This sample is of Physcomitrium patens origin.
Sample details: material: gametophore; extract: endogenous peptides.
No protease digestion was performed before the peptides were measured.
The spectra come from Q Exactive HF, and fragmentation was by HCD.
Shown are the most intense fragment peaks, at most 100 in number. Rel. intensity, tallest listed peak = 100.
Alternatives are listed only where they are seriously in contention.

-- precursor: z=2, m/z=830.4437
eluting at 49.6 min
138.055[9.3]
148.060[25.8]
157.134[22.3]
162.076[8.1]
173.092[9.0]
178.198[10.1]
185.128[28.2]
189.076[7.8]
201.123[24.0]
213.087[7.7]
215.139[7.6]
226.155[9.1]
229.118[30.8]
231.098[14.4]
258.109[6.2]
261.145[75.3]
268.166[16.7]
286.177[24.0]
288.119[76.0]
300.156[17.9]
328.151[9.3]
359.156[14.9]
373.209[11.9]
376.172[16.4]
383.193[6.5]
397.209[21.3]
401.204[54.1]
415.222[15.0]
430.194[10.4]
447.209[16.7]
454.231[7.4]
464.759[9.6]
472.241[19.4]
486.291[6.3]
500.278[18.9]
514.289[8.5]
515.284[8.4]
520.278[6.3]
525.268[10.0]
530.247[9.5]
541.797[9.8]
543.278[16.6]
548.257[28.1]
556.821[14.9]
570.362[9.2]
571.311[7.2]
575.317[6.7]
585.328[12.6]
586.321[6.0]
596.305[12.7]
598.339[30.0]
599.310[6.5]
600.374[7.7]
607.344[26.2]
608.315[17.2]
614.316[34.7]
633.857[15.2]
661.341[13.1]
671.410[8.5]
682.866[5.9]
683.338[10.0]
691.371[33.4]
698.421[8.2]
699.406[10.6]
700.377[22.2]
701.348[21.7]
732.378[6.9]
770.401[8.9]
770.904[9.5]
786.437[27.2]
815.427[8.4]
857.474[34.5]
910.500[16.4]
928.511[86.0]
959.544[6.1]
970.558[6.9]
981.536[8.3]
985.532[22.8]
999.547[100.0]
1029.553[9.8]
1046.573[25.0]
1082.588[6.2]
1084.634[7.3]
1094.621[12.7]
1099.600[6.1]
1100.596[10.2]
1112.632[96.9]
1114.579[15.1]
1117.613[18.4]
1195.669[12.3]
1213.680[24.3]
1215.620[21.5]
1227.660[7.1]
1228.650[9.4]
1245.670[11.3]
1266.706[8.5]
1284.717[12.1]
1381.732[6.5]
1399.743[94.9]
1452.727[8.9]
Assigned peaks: 148.060: y1; 157.134: a2; 173.092: internal TA; 185.128: b2; 201.123: internal DL-CO; 213.087: internal TE-H2O; 215.139: internal LT; 229.118: internal DL; 231.098: internal TE; 258.109: internal EQ; 261.145: y2; 268.166: b3-H2O; 286.177: b3; 288.119: internal TAD; 300.156: internal ADL; 359.156: internal TEQ; 376.172: y3; 397.209: b4-H2O; 401.204: internal LTAD; 415.222: b4; 430.194: internal TEQA; 447.209: y4; 464.759: b9^2; 472.241: internal LTEQ; 500.278: b10^2; 515.284: a5; 525.268: b5-H2O; 530.247: y5-H2O; 543.278: b5; 548.257: y5; 556.821: b11^2; 586.321: a6; 596.305: b6-H2O; 598.339: b12-H2O^2; 607.344: b12^2; 614.316: b6; 633.857: b13-H2O^2; 661.341: y6; 683.338: b7-H2O; 691.371: b14-H2O^2; 700.377: b14^2; 701.348: b7; 732.378: y7; 910.500: b9-H2O; 928.511: b9; 959.544: y9; 981.536: b10-H2O; 999.547: b10; 1029.553: y10-NH3; 1046.573: y10; 1084.634: a11; 1094.621: b11-H2O; 1099.600: y11-H2O; 1112.632: b11; 1117.613: y11; 1195.669: b12-H2O; 1213.680: b12; 1227.660: y12-H2O; 1228.650: y12-NH3; 1245.670: y12; 1266.706: b13-H2O; 1284.717: b13; 1381.732: b14-H2O; 1399.743: b14
Leading candidate: ALTEQASKVALTADLE
Certainty: confident, 99%
Precursor error: +0.1 ppm; Backbone bonds with an ion: 13 of 15; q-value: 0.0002; Taxon: Physcomitrium patens; Neutral mass: 1658.873 Da